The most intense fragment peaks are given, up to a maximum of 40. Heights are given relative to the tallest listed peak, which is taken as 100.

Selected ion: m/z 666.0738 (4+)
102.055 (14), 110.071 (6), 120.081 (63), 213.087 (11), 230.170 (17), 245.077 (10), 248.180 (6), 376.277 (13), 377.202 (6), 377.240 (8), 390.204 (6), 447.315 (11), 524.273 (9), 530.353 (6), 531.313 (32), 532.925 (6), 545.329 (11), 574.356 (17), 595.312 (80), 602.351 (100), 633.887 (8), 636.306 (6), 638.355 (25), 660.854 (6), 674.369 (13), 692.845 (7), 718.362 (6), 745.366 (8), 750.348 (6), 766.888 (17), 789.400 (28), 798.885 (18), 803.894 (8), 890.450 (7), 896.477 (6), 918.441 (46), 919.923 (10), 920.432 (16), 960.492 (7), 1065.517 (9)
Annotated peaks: 102.055 [E immonium]; 110.071 [H immonium]; 120.081 [F immonium]; 230.170 [intact tag]; 376.277 [y(1)+]; 377.240 [b(1)+]; 447.315 [y(2)+]; 530.353 [y(3)-CH4SO+]; 532.925 [y(12)+++]; 545.329 [b(3)+]; 636.306 [y(9)++]; 674.369 [b(4)+]; 692.845 [y(10)++]; 718.362 [y(11)-CH4SO++]; 750.348 [y(11)++]; 766.888 [y(12)-CH4SO++]; 789.400 [b(5)+]; 798.885 [y(12)++]; 890.450 [a(6)+]; 896.477 [y(6)-CH4SO+]; 918.441 [b(6)+]; 960.492 [y(6)+]; 1065.517 [b(7)+]
Matches: {"[TMT6plex]-FPAEDEFPDLSSHN[Deamidated]NHM[Oxidation]AK[TMT6plex]": "possible, 55%", "[TMT6plex]-FPAEDEFPDLSSHNN[Deamidated]HM[Oxidation]AK[TMT6plex]": "possible, 40%"}
From protein: Creatine kinase B-type (Ckb, P07335)
Location: 14-32

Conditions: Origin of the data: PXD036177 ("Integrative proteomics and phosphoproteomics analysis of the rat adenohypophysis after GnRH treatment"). Sample: Rattus norvegicus. Conditions of this sample: material: adenohypophysis; multiplexed conditions: negative control and GnRH (gonadorelin) treated. Protease: trypsin. Recorded with HCD fragmentation (instrument: Q Exactive HF).